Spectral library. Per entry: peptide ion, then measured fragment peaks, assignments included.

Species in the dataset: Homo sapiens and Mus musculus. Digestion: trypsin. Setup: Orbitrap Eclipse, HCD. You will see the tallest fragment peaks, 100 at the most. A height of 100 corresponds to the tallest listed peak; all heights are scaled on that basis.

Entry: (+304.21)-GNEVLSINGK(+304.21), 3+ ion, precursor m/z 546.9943
(120.081) 2; (136.076) 2; (173.128) 11 <int LS-CO>; (175.087) 1; (181.474) 7;
(181.481) 3; (183.113) 4 <int LS-H2O>; (194.648) 2; (201.123) 5 <int LS>; (209.653) 3;
(211.108) 1; (228.134) 1 <int IN>; (230.170) 5; (232.177) 2; (233.180) 6;
(257.651) 1; (273.664) 1; (280.654) 1; (282.181) 2; (294.651) 3;
(294.669) 3; (302.691) 1; (303.164) 4; (305.215) 11 <cleaved tag>; (321.183) 3;
(329.697) 2; (330.145) 3; (352.699) 2; (362.236) 5 <b1>; (376.252) 3;
(388.288) 4; (390.304) 1; (418.299) 3; (433.273) 2; (434.257) 3;
(448.286) 1 <a2>; (450.318) 1; (451.320) 25 <y1>; (452.757) 1; (476.279) 17 <b2>;
(491.279) 1; (504.310) 6; (507.337) 1; (508.342) 27 <y2>; (518.326) 2;
(528.839) 1; (532.342) 3; (550.390) 1; (562.352) 2; (564.404) 3;
(575.385) 1; (577.327) 15 <a3>; (578.310) 1; (579.379) 3; (587.347) 2;
(603.379) 5; (604.319) 4; (605.322) 100 <b3>; (605.357) 12 <y3-NH3>; (607.411) 1;
(621.382) 1; (622.384) 32 <y3>; (633.353) 4; (635.332) 4; (660.400) 4;
(676.395) 11 <a4>; (687.363) 1 <b4-NH3>; (692.463) 2; (694.443) 2; (703.388) 2;
(704.390) 51 <b4>; (706.408) 3; (718.442) 3 <y4-NH3>; (734.402) 7; (735.469) 4 <y4>;
(789.479) 2 <a5>; (805.474) 3 <y5-NH3>; (807.489) 1; (817.473) 10 <b5>; (822.500) 5 <y5>;
(847.484) 2; (876.510) 2 <a6>; (886.494) 23 <b6-H2O>; (904.506) 7 <b6>; (935.583) 1 <y6>
Confidence: 99%

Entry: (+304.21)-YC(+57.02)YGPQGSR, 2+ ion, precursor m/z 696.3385
(136.075) 13 <Y immonium>; (155.081) 3; (157.108) 3 <y1-H2O>; (158.092) 9 <y1-NH3>; (175.119) 27 <y1>;
(179.169) 6; (181.475) 57; (218.149) 7; (226.118) 16; (230.170) 16;
(232.177) 4; (233.180) 18; (240.098) 5; (257.124) 4; (262.150) 4 <y2>;
(283.140) 8 <int GPQ>; (286.151) 6; (303.177) 35; (305.214) 26 <cleaved tag>; (319.172) 5 <y3>;
(324.100) 4; (348.257) 3; (370.172) 5 <int PQGS>; (381.122) 4 <int C(+57.02)YG>; (388.288) 3;
(406.261) 8; (427.193) 4; (440.283) 6 <a1>; (451.320) 21; (468.277) 12 <b1>;
(484.250) 6; (485.304) 4; (507.310) 3; (510.230) 7; (527.257) 11 <y5-NH3>;
(537.299) 3; (541.274) 3; (544.283) 10 <y5>; (550.388) 4; (566.266) 3;
(567.249) 4; (580.363) 3; (584.278) 15 <y6-NH3>; (594.305) 4; (594.342) 3;
(595.345) 5; (600.312) 4 <a2>; (601.305) 12 <y6>; (627.273) 4; (628.308) 19 <b2>;
(635.316) 5; (655.409) 5; (664.345) 14; (665.380) 4; (666.382) 6;
(723.346) 5; (725.456) 4; (747.342) 4 <y7-NH3>; (748.398) 4; (752.412) 3;
(763.374) 5 <a3>; (764.369) 13 <y7>; (791.372) 10 <b3>; (794.385) 4; (795.386) 7;
(797.498) 3; (823.434) 5; (840.443) 5; (848.392) 27 <b4>; (907.370) 8 <y8-NH3>;
(912.526) 3; (921.501) 3; (922.508) 4; (924.398) 20 <y8>; (939.511) 3;
(940.515) 4; (1024.527) 3; (1073.506) 3 <b6>; (1087.472) 14; (1159.496) 5;
(1162.504) 8; (1196.491) 3; (1212.518) 4; (1212.675) 3; (1213.508) 23;
(1216.519) 6; (1217.694) 4; (1218.523) 4; (1219.530) 12; (1229.693) 11;
(1230.533) 100; (1230.696) 20; (1233.702) 11; (1234.544) 35; (1234.708) 12;
(1235.547) 37; (1236.550) 44; (1236.711) 11; (1237.550) 44; (1259.532) 6
Confidence: 99%

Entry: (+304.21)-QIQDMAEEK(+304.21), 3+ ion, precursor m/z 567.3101
(155.082) 2; (167.082) 1; (171.076) 3; (173.092) 6 <int AE-CO>; (175.090) 3 <int MA-CO>;
(175.119) 1; (179.170) 1; (181.061) 2; (181.474) 5; (181.481) 1;
(194.648) 2; (195.076) 3; (199.071) 2; (201.087) 6 <int AE>; (203.085) 2 <int MA>;
(203.143) 2; (213.087) 2; (216.098) 1 <int QD-CO>; (217.140) 2; (219.080) 5 <int DM-CO>;
(226.082) 4; (226.164) 2 <y1^2+>; (227.066) 7; (230.170) 6; (231.098) 1 <int EE-CO>;
(232.177) 3; (233.180) 6; (241.082) 4 <int EE-H2O>; (242.150) 3 <int IQ>; (244.093) 14 <int QD>;
(247.075) 4 <int DM>; (251.172) 7; (251.204) 1; (259.093) 1 <int EE>; (273.682) 3;
(281.680) 3 <y2-H2O^2+>; (282.196) 2; (305.215) 16 <cleaved tag>; (322.241) 4; (337.196) 1;
(337.712) 3; (340.151) 4; (357.177) 6 <int IQD>; (376.288) 1; (388.288) 4;
(395.225) 6; (404.283) 3; (405.279) 9 <a1>; (432.270) 2; (433.273) 100 <b1>;
(450.317) 1; (451.320) 46 <y1>; (501.336) 2; (503.352) 1; (518.363) 8 <a2>;
(529.331) 7 <b2-NH3>; (546.358) 43 <b2>; (558.343) 4; (560.373) 5; (562.352) 8 <y2-H2O>;
(563.384) 2; (580.363) 30 <y2>; (646.421) 2 <a3>; (663.400) 2; (665.366) 1;
(673.384) 1; (673.457) 2; (674.416) 9 <b3>; (691.395) 7 <y3-H2O>; (709.406) 16 <y3>;
(717.458) 2; (762.431) 1 <y4-H2O>; (772.417) 6 <b4-NH3>; (780.442) 11 <y4>; (788.441) 2;
(789.443) 82 <b4>; (892.489) 1 <a5>; (911.483) 1 <y5>; (920.483) 6 <b5>; (954.541) 2;
(955.539) 2; (959.555) 1; (960.558) 2; (972.551) 1; (973.548) 1;
(978.568) 1; (991.521) 2 <b6>; (1026.510) 1 <y6>
Confidence: 99%